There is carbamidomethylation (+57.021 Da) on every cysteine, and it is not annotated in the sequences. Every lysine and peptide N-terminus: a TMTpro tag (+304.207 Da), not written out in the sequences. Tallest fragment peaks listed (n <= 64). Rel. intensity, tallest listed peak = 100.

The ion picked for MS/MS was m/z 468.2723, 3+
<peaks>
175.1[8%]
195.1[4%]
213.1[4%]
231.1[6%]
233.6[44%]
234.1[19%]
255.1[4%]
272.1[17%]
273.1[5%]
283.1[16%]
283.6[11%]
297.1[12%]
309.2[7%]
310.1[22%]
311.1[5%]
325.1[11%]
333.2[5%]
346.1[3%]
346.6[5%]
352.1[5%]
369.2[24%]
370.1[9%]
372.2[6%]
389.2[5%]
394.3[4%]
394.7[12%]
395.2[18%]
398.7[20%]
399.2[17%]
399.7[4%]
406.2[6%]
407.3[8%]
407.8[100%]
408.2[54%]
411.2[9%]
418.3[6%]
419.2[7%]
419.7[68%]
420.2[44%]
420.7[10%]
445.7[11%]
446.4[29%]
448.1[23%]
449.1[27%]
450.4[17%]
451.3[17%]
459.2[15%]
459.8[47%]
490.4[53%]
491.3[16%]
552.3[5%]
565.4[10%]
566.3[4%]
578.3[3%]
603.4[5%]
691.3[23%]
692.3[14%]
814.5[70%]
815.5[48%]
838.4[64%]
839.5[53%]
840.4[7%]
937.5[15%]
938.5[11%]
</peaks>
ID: TGDLFVPPPR (very strong, 99%)
Theoretical neutral mass: 1401.7941 Da
Precursor mass error: +0.7 ppm
Intensity explained: 28%
Cleavages seen: 8 of 9
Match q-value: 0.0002
Protein match: O-methyltransferase (KY5_0301, A0A291Q0Q7)
Position in protein: 225-234
Order not fixed by the main ion series: G2-D3
Fragment assignments: 175.1 = y1, 272.1 = y2, 369.2 = y3, 233.6 = y4 2+, 565.4 = y5, 283.1 = y5 2+, 406.2 = b1, 578.3 = b3, 691.3 = b4, 838.4 = b5, 419.7 = b5 2+, 937.5 = b6, 255.1 = y2-NH3, 352.1 = y3-NH3, 449.1 = y4-NH3, 938.5 = b6 M+1

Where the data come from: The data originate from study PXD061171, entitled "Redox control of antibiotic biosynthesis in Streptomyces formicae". Sample origin: Streptomyces formicae. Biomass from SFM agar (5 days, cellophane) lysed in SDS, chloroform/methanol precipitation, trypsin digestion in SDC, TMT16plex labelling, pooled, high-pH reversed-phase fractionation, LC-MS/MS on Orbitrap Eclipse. Proteins were digested with trypsin. The fragmentation method was CID, and the measurements were made on Orbitrap Eclipse. MS2 resolution: low (0.5 m/z tolerance).